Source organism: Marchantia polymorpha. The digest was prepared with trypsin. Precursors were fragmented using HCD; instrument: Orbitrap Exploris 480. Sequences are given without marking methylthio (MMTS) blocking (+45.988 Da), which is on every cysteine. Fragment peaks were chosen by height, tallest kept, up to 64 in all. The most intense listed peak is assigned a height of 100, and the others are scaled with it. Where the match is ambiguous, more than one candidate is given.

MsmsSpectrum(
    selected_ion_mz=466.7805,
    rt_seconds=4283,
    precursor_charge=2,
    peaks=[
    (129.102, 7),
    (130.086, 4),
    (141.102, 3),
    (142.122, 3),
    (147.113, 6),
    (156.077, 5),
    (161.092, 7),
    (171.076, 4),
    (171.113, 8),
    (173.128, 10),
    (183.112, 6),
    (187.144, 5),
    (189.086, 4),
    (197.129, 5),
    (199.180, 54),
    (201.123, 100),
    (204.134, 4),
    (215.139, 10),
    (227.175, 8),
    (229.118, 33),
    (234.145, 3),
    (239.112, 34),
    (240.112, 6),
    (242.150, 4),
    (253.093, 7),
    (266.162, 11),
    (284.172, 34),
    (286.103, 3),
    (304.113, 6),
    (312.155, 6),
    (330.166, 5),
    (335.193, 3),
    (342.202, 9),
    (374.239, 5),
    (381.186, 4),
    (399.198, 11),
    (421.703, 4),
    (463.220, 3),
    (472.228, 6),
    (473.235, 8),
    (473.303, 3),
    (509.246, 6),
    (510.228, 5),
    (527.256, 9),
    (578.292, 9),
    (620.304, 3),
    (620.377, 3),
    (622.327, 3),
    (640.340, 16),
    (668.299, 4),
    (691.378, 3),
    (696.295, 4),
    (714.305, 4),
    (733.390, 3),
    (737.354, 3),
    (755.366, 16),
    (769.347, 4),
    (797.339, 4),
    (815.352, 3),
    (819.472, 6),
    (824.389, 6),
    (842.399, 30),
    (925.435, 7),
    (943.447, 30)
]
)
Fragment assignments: 147.113: y1, 204.134: y2, 374.239: y4, 473.303: y5, 620.377: y6, 819.472: y9, 171.113: b2, 242.150: b3, 129.102: y1-H2O, 130.086: y1-NH3
Likeliest peptide: LGAAFVGLGK (confidence 90%)
Mods: none
Calculated monoisotopic mass: 931.5491 Da
Share of listed intensity explained: 8%
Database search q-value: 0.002
Order not fixed by the main ion series: G7-L8
Probably mixed in: LLDLTSDLQDHK (3+), giving 227.175: b2, 284.172: y2, 342.202: b3, 399.198: y3, 527.256: y4, 640.340: y5, 755.366: y6, 842.399: y7, 943.447: y8